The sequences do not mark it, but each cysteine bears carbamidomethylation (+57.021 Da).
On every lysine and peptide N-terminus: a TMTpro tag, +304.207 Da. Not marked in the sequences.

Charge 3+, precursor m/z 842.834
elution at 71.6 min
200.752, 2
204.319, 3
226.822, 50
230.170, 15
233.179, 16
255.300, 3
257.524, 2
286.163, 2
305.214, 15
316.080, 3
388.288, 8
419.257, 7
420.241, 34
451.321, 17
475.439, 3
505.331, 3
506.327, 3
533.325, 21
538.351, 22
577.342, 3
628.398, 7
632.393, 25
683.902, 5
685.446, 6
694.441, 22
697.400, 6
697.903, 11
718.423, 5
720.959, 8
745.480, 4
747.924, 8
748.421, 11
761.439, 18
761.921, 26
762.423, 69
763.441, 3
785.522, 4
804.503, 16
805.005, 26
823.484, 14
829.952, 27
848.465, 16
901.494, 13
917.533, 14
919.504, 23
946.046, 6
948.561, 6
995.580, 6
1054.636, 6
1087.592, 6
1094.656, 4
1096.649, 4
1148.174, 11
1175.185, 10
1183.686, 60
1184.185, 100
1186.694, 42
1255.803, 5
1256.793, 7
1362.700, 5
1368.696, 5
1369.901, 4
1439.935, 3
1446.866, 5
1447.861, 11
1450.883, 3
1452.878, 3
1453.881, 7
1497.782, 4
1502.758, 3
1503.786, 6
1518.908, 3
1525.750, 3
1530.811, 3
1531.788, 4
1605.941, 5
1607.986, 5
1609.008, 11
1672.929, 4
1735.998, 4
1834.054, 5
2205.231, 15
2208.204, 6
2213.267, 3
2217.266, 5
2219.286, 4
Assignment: DLVESAPAALKEGVSK, 99%
Formula: C94[13C]21H195N21[15N]6O34; Intensity explained: 30%; Cleavages seen: 12 of 15; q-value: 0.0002; Precursor neutral mass: 2525.480 Da; Residues whose order the peaks leave open: P7-A8, A9-L10, G13-V14
Annotated peaks:
tag ion	305.214
b1	420.241
y1	451.321
a2	505.331
b2	533.325
y2	538.351
y6²⁺	628.398
b3	632.393
y4	694.441
b4	761.439
int(PAALK)	785.522
y10²⁺	804.503
y10²⁺ iso1	805.005
y5	823.484
b5	848.465
b6-H2O	901.494
b6	919.504
b8	1087.592
y10	1607.986

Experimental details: Enzymatic digestion was performed using trypsin. Run on Orbitrap Fusion Lumos.